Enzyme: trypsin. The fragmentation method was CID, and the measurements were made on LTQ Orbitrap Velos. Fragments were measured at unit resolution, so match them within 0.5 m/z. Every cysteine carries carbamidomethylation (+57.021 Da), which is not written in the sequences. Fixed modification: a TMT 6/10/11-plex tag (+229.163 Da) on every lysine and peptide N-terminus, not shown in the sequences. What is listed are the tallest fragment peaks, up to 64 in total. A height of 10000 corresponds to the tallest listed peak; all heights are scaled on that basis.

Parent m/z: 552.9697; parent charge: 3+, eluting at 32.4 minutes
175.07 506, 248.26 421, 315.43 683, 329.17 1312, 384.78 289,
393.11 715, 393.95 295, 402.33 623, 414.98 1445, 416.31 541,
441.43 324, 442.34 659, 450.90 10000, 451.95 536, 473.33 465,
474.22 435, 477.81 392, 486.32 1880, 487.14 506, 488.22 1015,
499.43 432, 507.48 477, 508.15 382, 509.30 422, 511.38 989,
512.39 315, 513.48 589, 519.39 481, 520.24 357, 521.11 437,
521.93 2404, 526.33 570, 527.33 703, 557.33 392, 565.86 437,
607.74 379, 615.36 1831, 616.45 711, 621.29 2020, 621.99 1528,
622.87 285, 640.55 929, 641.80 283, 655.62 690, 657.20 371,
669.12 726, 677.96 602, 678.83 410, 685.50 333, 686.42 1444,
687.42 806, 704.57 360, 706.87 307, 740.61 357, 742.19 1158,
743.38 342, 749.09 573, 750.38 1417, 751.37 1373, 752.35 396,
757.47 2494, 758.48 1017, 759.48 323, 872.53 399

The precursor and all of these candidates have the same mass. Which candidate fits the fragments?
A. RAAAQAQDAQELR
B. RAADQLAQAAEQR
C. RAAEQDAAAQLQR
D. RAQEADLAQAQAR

Candidate C: RAAEQDAAAQLQR. Matching b and y ions: 6 for A, 6 for B, 16 for C and 8 for D.

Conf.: 0.99
Explained peaks: 450.90 is b6²⁺, 757.47 is y7, 521.93 is b8²⁺, 621.29 is b10²⁺, 486.32 is b7²⁺, 615.36 is y5, 686.42 is y6, 329.17 is b4²⁺, 742.19 is b12²⁺, 758.48 is y7+i, 511.38 is b3-NH3, 687.42 is y6+i, 616.45 is y5+i, 416.31 is y3, 175.07 is y1, 872.53 is y8, 512.39 is b3-NH3+i